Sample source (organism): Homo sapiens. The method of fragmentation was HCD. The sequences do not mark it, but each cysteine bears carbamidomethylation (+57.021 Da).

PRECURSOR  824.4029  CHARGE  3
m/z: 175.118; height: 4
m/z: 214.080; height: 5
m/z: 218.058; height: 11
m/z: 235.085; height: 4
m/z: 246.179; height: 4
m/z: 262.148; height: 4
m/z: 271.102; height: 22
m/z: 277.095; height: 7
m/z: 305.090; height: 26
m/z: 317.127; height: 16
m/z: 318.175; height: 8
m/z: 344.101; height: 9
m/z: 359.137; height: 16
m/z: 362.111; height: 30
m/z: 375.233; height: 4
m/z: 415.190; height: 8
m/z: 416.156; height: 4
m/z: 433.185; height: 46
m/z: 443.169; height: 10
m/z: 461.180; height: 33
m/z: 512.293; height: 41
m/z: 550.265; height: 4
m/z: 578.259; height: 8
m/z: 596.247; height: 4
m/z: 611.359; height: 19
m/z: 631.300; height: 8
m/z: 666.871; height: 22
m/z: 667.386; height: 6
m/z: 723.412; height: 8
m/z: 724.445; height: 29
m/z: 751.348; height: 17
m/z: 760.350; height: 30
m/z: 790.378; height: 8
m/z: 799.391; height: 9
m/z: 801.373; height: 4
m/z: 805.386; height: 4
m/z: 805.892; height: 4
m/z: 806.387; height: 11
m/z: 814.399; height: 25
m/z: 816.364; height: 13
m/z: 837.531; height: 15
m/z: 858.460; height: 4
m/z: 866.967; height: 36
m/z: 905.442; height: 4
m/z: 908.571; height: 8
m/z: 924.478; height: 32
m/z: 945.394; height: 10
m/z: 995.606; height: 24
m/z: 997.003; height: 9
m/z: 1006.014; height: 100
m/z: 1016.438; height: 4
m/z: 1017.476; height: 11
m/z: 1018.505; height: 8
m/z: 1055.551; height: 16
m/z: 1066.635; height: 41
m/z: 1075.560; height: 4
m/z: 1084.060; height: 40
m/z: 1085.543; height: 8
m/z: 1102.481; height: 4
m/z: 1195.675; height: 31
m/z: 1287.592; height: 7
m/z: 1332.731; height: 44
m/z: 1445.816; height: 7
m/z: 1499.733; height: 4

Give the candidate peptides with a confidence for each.
SGCGVYDGTEIHEASAILVHLSR (0.99)

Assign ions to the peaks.
| m/z | ion |
|---|---|
| 175.118 | y1 |
| 218.058 | GC internal |
| 262.148 | y2 |
| 277.095 | a3 |
| 305.090 | b3 |
| 317.127 | CGV internal |
| 344.101 | b4-H2O |
| 362.111 | b4 |
| 375.233 | y3 |
| 433.185 | a5 |
| 443.169 | b5-H2O |
| 461.180 | b5 |
| 512.293 | y4 |
| 611.359 | y5 |
| 666.871 | y12(2+) |
| 723.412 | y13(2+) |
| 724.445 | y6 |
| 837.531 | y7 |
| 858.460 | y16-NH3(2+) |
| 866.967 | y16(2+) |
| 908.571 | y8 |
| 924.478 | y17(2+) |
| 995.606 | y9 |
| 997.003 | y18-H2O(2+) |
| 1006.014 | y18(2+) |
| 1055.551 | y19(2+) |
| 1066.635 | y10 |
| 1084.060 | y20(2+) |
| 1195.675 | y11 |
| 1332.731 | y12 |
| 1445.816 | y13 |

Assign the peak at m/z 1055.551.
mz=1055.551; ion=y19(2+); description=the last 19 residues (VYDGTEIHEASAILVHLSR), charge 2+

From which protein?
Glutamine amidotransferase-like class 1 domain-containing protein 3, mitochondrial (GATD3, P0DPI2), residues 50 to 72.

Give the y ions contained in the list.
y1, y2, y3, y4, y5, y6, y7, y8, y9, y10, y11, y12, y13, y16, y17, y18, y19 and y20.

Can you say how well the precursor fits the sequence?
Error -1.7 ppm vs. calculated m/z 824.4043.